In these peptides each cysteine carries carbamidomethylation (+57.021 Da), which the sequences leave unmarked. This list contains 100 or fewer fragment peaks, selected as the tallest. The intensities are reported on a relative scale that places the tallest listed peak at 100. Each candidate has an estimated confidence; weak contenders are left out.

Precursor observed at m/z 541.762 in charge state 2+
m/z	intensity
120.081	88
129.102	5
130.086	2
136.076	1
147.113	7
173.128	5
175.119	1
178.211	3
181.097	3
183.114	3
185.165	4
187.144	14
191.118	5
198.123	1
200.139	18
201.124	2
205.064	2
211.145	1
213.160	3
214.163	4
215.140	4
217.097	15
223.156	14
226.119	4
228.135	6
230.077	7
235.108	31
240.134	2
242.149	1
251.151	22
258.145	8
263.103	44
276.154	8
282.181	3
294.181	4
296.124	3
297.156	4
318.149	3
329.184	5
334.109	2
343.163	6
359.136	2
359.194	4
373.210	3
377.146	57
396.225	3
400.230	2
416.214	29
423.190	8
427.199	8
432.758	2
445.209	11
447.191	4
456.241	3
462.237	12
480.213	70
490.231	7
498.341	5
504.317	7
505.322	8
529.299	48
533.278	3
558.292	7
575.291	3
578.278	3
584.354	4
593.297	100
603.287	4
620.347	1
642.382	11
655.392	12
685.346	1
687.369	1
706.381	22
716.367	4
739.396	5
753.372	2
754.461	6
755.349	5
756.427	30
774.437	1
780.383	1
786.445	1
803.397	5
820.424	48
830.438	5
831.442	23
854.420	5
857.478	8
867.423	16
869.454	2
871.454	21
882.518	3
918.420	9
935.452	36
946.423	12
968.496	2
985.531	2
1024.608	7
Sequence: FDNILGM[+15.9949]EK
Posterior probability: 99%
Modifications: oxidation on M7; Molecular formula: C47H75N11O16S; Calculated monoisotopic mass: 1081.5114 Da; Matched intensity: 69%; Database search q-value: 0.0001; From protein: NFX1-type zinc finger-containing protein 1-like (LOC113498514, A0A7E5W1E6); Protein positions: 1014-1022; Protein's organism: Trichoplusia ni; Neutral mass: 1081.509 Da; Order not shown by the fragments: none
Assigned peaks: {"imm. F": 120.081, "y(1)-H2O": 129.102, "y(1)-NH3": 130.086, "y(1)": 147.113, "int. NI-CO": 200.139, "int. GM[+15.9949]": 205.064, "int. NI": 228.135, "int. DN": 230.077, "a(2)": 235.108, "y(2)-H2O": 258.145, "b(2)": 263.103, "y(2)": 276.154, "y(5)^2": 297.156, "int. LGM[+15.9949]": 318.149, "int. GM[+15.9949]E": 334.109, "int. DNI": 343.163, "b(3)-H2O": 359.136, "y(3)-CH4SO": 359.194, "b(3)": 377.146, "y(4)-CH4SO": 416.214, "y(3)": 423.190, "int. LGM[+15.9949]E": 447.191, "a(4)": 462.237, "y(4)": 480.213, "b(4)": 490.231, "y(5)-CH4SO": 529.299, "y(5)-H2O": 575.291, "y(5)": 593.297, "y(6)-CH4SO": 642.382, "y(6)": 706.381, "y(7)-CH4SO": 756.427, "y(7)-NH3": 803.397, "y(7)": 820.424, "y(8)-CH4SO": 871.454, "y(8)": 935.452}

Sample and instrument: The study's record names Spodoptera frugiperda and Trichoplusia ni. The sample: strain: High Five; material: cells; extract: tryptic peptides, high pH reversed-phase prefractionated; method: MaxQuant Andromeda peak list, HCD FTMS. Digestion: trypsin. Note that fragments of known charge are reported as if singly charged.